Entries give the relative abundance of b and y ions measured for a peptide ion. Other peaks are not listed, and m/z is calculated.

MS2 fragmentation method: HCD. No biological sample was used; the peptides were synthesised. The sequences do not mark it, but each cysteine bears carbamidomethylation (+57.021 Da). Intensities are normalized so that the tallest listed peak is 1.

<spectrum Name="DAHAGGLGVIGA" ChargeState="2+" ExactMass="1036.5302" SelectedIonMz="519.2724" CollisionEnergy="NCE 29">
<mz>147.076 260.160 324.130 340.162 389.696 395.167 446.238 452.189 474.749 509.210 622.294 679.316 778.384 891.468 948.490</mz>
<h>0.28 0.21 0.03 0.02 0.09 0.04 0.02 0.01 0.02 0.03 0.08 0.40 1.00 0.19 0.01</h>
<label>"y2" "y3" "b3" "b8 2+" "b9 2+" "b4" "b10 2+" "b5" "b11 2+" "b6" "b7" "b8" "b9" "b10" "b11"</label>
</spectrum>

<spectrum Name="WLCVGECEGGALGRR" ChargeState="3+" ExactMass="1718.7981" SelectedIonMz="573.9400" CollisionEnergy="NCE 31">
<mz>175.119 300.171 343.706 460.201 488.243 552.764 559.270 581.275 630.809 686.406 710.825 767.367</mz>
<h>0.03 0.08 0.02 0.04 0.06 0.02 0.02 0.33 0.29 0.02 1.00 0.36</h>
<label>"y1" "b2" "y7 2+" "b3" "y9 2+" "y10 2+" "b4" "y11 2+" "y12 2+" "y7" "y13 2+" "y14 2+"</label>
</spectrum>

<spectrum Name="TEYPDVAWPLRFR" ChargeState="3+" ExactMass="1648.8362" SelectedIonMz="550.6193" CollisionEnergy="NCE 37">
<mz>175.119 231.098 322.187 344.716 437.756 473.275 522.809 580.322 628.849 688.425 710.380 774.902 874.505 945.542 1159.637</mz>
<h>0.13 0.58 0.03 0.07 0.09 0.09 0.81 0.29 1.00 0.23 0.46 0.05 0.08 0.07 0.02</h>
<label>"y1" "b2" "y2" "y5 2+" "y6 2+" "y7 2+" "y8 2+" "y9 2+" "y10 2+" "y5" "y11 2+" "y12 2+" "y6" "y7" "y9"</label>
</spectrum>

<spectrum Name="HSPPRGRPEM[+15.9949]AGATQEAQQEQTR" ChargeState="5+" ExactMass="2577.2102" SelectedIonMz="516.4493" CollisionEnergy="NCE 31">
<mz>175.119 225.098 276.167 331.167 395.196 404.225 430.544 430.715 454.223 487.905 495.236 530.592 533.268 559.265 573.606 597.285 616.801 645.312 661.326 680.831 709.337 731.354 782.855 789.385 795.384 814.391 859.905 860.422 895.424 989.465</mz>
<h>0.12 0.16 0.17 0.03 0.05 0.29 0.10 0.05 0.44 0.87 0.02 0.62 0.62 0.06 0.70 0.09 0.02 0.10 1.00 0.25 0.11 0.35 0.02 0.63 0.50 0.02 0.22 0.30 0.06 0.05</h>
<label>"y1" "b2" "y2" "y5 2+" "y6 2+" "y3" "b12 3+" "y7 2+" "b13 3+" "b14 3+" "y8 2+" "b15 3+" "y4" "y9 2+" "b16 3+" "b17 3+" "b11 2+" "b12 2+" "y5" "b13 2+" "y13 2+" "b14 2+" "y14 2+" "y6" "b15 2+" "y22 3+" "b16 2+" "y7" "b17 2+" "y8"</label>
</spectrum>

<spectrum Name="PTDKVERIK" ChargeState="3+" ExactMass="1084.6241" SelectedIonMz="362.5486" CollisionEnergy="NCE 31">
<mz>147.113 199.108 208.653 221.618 260.197 271.153 314.135 322.708 386.756 413.725 416.298 442.230 444.269 470.267 494.793 545.341 644.409 772.504 887.531</mz>
<h>0.22 0.10 0.02 0.01 0.05 0.02 0.07 0.10 0.61 0.09 0.16 0.05 0.39 0.04 0.98 0.81 1.00 0.23 0.05</h>
<label>"y1" "b2" "y3 2+" "b4 2+" "y2" "b5 2+" "b3" "y5 2+" "y6 2+" "b7 2+" "y3" "b4" "y7 2+" "b8 2+" "y8 2+" "y4" "y5" "y6" "y7"</label>
</spectrum>

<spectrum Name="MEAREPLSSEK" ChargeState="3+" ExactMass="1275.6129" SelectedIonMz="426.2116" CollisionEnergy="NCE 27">
<mz>147.113 261.090 276.155 309.139 330.682 357.666 363.187 414.208 450.219 473.254 508.772 563.304 573.293 617.271 660.356 714.324 789.399</mz>
<h>0.07 0.07 0.03 0.02 0.02 0.04 0.04 0.02 0.16 0.02 0.63 0.03 1.00 0.06 0.05 0.02 0.01</h>
<label>"y1" "b2" "y2" "b5 2+" "y6 2+" "b6 2+" "y3" "b7 2+" "y4" "y8 2+" "y9 2+" "y5" "y10 2+" "b5" "y6" "b6" "y7"</label>
</spectrum>

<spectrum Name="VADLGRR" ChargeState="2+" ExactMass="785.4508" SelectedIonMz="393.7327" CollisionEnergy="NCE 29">
<mz>171.113 175.119 251.166 286.140 308.680 344.198 388.242 501.326 612.346 616.353 687.390</mz>
<h>0.13 0.25 1.00 0.11 0.11 0.18 0.08 0.03 0.04 0.08 0.08</h>
<label>"b2" "y1" "y4 2+" "b3" "y5 2+" "y6 2+" "y3" "y4" "b6" "y5" "y6"</label>
</spectrum>

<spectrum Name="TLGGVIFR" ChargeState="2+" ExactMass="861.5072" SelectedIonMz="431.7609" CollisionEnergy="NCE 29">
<mz>175.119 215.139 322.187 435.271 534.340 591.361 648.383 761.467</mz>
<h>0.05 0.11 0.02 0.05 0.02 0.07 1.00 0.04</h>
<label>"y1" "b2" "y2" "y3" "y4" "y5" "y6" "y7"</label>
</spectrum>